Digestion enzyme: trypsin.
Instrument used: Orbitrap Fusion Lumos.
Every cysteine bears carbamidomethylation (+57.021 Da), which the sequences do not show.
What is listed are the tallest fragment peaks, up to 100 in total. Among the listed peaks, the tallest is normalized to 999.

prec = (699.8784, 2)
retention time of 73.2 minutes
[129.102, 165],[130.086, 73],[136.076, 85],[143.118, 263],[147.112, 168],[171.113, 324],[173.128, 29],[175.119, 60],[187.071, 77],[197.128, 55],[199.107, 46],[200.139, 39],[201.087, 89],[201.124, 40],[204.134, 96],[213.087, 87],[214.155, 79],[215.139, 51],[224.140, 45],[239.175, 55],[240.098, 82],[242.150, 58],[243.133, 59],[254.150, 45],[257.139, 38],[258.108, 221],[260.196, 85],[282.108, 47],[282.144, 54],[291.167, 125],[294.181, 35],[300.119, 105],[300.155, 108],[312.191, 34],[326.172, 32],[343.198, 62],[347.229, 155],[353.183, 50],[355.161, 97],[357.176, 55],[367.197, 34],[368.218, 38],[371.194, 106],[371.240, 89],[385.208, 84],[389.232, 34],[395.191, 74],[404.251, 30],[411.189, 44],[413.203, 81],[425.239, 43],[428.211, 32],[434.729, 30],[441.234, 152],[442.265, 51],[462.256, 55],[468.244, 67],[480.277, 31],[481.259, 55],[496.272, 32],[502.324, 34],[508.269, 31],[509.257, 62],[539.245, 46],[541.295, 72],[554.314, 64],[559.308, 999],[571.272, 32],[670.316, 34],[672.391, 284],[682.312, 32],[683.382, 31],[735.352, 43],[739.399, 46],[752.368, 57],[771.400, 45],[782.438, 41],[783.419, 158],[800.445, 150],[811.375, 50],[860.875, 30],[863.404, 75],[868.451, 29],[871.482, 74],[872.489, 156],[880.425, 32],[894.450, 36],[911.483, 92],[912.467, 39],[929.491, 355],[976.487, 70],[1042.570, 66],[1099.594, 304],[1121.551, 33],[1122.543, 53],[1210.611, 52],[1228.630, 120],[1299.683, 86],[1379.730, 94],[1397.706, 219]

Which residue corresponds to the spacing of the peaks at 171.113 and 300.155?
The spacing comes out at 129.042. That corresponds to glutamate (E), residue mass 129.043.

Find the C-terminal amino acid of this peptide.
Residue: lysine (K).

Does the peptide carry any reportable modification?
No, there is none to report.

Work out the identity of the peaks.
y1 147.112
y2 260.196
y3 347.229
y4 462.256
y5 559.308
y6 672.391
y7 800.445
y8 929.491
y9 1042.570
y10 1099.594
y11 1228.630
y12 1299.683
b2 171.113
b3 300.155
b4 357.176
y1-H2O 129.102
y1-NH3 130.086
y5-H2O 541.295
y7-H2O 782.438
y7-NH3 783.419
y8-H2O 911.483
y8-NH3 912.467
b3-H2O 282.144
b11-H2O 1121.551
a2 143.118
internal-SI-CO 173.128
internal-EG 187.071
internal-AE 201.087
internal-SI 201.124
internal-PD 213.087
internal-LE-CO 215.139
internal-EQ-H2O 240.098
internal-LE 243.133
internal-EQ 258.108
internal-PDS-H2O 282.108
internal-PDS 300.119
internal-LPD 326.172
internal-LEQ-H2O 353.183
internal-LEQ 371.194
internal-LPDS 413.203
internal-GLEQ 428.211
internal-EQLP 468.244

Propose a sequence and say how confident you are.
- VAEGLEQLPDSIK (99%)
Apparently also in the isolation window: QLFHPEQLISGK (2+), giving y2 204.134, b2 242.150, y3 291.167, y4 404.251, b6 752.368, y8 871.482, b7 880.425